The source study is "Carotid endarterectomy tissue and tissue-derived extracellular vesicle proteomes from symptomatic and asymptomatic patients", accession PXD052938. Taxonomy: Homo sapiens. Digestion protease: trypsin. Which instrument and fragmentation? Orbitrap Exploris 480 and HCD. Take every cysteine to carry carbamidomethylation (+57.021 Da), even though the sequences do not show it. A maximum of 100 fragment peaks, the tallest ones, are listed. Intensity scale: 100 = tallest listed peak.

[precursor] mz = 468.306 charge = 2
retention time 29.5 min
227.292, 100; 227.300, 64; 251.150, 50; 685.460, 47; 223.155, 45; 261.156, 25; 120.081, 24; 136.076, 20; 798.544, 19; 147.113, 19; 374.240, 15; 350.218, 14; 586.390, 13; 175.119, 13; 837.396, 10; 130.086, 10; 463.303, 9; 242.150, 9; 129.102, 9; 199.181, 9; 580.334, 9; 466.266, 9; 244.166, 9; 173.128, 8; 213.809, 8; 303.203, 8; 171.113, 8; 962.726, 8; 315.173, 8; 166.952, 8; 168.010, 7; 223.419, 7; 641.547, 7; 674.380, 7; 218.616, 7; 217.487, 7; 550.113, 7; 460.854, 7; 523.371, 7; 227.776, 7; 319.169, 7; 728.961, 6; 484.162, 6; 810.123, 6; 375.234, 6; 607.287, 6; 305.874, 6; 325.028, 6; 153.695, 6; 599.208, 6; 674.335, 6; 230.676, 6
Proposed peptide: HLVLVLGGK, near certain, 99%
PTMs: none; Molecular formula: C44H78N12O10; Theoretical neutral mass: 934.5964 Da; Protein: Collagen alpha-3(VI) chain (COL6A3, P12111); Position in protein: 1543-1551; Protein's organism: Homo sapiens; Neutral mass: 934.597 Da; Specificity: one end was not made by the enzyme
Peak annotations: 129.10 [y1-18] | 130.09 [y1-17] | 147.11 [y1] | 223.16 [a2] | 251.15 [b2] | 261.16 [y3] | 350.22 [b3] | 374.24 [y4] | 463.30 [b4] | 586.39 [y6] | 685.46 [y7] | 798.54 [y8]